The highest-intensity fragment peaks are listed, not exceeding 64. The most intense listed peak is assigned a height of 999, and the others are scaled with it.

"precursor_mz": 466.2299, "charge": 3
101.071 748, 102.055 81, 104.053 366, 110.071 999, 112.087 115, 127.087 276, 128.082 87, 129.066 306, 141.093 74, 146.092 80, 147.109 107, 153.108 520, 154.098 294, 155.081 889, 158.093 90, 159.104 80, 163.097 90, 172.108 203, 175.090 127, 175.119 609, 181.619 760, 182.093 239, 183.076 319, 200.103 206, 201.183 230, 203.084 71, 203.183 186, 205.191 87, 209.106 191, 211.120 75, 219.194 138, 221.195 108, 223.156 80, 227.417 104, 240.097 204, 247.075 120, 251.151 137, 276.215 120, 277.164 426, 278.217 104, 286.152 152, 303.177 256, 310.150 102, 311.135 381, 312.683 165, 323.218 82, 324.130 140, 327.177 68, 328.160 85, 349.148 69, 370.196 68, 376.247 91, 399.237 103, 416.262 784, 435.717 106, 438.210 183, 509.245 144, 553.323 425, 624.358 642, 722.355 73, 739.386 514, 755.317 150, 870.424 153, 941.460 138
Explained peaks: 175.119: y1; 303.177: y2; 416.262: y3; 553.323: y4; 277.164: y4++; 624.358: y5; 312.683: y5++; 739.386: y6; 370.196: y6++; 870.424: y7; 435.717: y7++; 941.460: y8; 200.103: b2; 328.160: b3; 158.093: y1-NH3; 286.152: y2-NH3; 399.237: y3-NH3; 722.355: y6-NH3; 182.093: b2-H2O; 183.076: b2-NH3; 310.150: b3-H2O; 311.135: b3-NH3; 438.210: b4-H2O; 509.245: b5-H2O; 755.317: b7-H2O; 101.071: a1; 172.108: a2; 175.090: internal-AM-CO; 203.084: internal-AM; 209.106: internal-AH; 223.156: internal-HL-CO; 247.075: internal-MD; 251.151: internal-HL; 324.130: internal-DAH; 104.053: immonium M; 110.071: immonium H; 112.087: immonium R-NH3
Peptide call: QAQQAMDAHLQR - firm
Mods: none; Mass error: +0.1 ppm; Bonds covered: 10 of 11; Observed mass: 1395.668 Da; Order not fixed by the main ion series: Q1-A2

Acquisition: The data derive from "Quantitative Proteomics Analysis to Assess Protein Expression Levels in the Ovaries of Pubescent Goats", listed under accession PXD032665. Source species: Capra hircus. Enzyme used for proteolysis: trypsin. Spectrometer: Q Exactive HF.